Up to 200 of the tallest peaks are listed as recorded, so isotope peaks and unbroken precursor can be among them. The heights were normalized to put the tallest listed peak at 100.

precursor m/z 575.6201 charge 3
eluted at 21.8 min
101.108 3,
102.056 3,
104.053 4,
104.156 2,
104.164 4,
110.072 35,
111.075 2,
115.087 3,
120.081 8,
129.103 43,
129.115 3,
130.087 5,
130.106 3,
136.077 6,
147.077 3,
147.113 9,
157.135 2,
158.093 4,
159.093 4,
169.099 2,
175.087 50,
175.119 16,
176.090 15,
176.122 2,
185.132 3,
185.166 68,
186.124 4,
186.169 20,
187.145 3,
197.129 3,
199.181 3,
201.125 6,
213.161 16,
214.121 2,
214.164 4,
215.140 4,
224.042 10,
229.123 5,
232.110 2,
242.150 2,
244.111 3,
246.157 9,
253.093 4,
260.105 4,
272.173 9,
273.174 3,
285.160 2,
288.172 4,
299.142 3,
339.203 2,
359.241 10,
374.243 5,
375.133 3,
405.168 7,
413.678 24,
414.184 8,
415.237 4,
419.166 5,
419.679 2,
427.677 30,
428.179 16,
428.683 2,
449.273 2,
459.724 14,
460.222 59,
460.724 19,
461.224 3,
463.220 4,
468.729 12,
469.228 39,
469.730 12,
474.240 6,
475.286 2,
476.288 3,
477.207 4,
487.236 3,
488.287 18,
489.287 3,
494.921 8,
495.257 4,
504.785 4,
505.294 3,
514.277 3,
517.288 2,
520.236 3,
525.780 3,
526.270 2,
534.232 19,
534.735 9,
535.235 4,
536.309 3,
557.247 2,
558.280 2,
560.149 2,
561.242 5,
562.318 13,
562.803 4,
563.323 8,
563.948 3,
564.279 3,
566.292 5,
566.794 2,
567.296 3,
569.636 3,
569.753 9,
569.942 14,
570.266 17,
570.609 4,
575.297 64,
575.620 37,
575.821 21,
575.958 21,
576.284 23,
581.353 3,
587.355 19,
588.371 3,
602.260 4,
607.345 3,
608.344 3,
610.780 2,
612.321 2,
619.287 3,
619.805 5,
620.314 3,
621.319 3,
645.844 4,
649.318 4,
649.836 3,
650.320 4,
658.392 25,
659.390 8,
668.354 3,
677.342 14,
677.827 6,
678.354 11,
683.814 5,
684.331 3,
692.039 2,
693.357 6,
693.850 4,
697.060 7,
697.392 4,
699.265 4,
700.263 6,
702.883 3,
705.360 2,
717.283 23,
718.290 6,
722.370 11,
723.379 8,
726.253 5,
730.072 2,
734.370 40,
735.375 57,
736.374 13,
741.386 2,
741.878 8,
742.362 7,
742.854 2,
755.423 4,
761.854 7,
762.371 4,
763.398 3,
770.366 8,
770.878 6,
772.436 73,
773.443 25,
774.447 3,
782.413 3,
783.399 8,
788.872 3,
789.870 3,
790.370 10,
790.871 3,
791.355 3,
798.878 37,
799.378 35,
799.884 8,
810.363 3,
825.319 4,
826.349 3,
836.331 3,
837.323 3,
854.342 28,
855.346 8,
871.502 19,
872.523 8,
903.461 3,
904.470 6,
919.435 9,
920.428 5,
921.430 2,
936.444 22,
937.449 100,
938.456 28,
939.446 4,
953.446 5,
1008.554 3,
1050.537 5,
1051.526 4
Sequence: KGWDDDHVNAVELAR
Probability: 99%
Theoretical neutral mass: 1723.8278 Da
Error: +6.2 ppm
Backbone bonds with an ion: 13 of 14
Measured neutral mass: 1723.838 Da
Annotation:
- 101.108: a1
- 102.056: imm E
- 110.072: imm H
- 111.075: imm H iso1
- 129.115: imm R
- 158.093: y1-17
- 159.093: imm W
- 169.099: b2-17
- 175.119: y1
- 176.122: y1 iso1
- 186.124: b2
- 246.157: y2
- 359.241: y3
- 419.166: b7-17^2
- 427.677: b7^2
- 428.179: b7^2 iso1
- 428.683: b7^2 iso2
- 469.228: b4-18
- 477.207: b8^2
- 487.236: b4
- 488.287: y4
- 489.287: y4 iso1
- 504.785: y9^2
- 534.232: b9^2
- 534.735: b9^2 iso1
- 535.235: b9^2 iso2
- 561.242: b10-17^2
- 569.753: b10^2
- 569.942: p-17^3
- 575.620: p^3
- 575.958: p^3 iso1
- 587.355: y5
- 602.260: b5
- 610.780: b11-17^2
- 619.287: b11^2
- 619.805: y11^2
- 658.392: y6
- 659.390: y6 iso1
- 683.814: b12^2
- 700.263: b6-17
- 717.283: b6
- 718.290: b6 iso1
- 761.854: y13-17^2
- 770.366: y13^2
- 772.436: y7
- 773.443: y7 iso1
- 774.447: y7 iso2
- 789.870: y14-18^2
- 790.370: y14-17^2
- 790.871: y14-17^2 iso1
- 798.878: y14^2
- 799.378: y14^2 iso1
- 799.884: y14^2 iso2
- 826.349: a7
- 836.331: b7-18
- 837.323: b7-17
- 854.342: b7
- 855.346: b7 iso1
- 871.502: y8
- 1008.554: y9

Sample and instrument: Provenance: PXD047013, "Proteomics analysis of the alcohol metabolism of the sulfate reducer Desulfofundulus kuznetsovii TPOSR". The sample was sourced from Desulfofundulus sp. TPOSR. Conditions of this sample: strain: TPOSR (DSM 110707); genome: GCF_011393055.1; material: cells; treatment: lactate (20 mM) as electron donor; time: mid-exponential phase. Enzymatic digestion was performed using trypsin. Mass spectrometer: Orbitrap Exploris 480. Fragmentation method: HCD.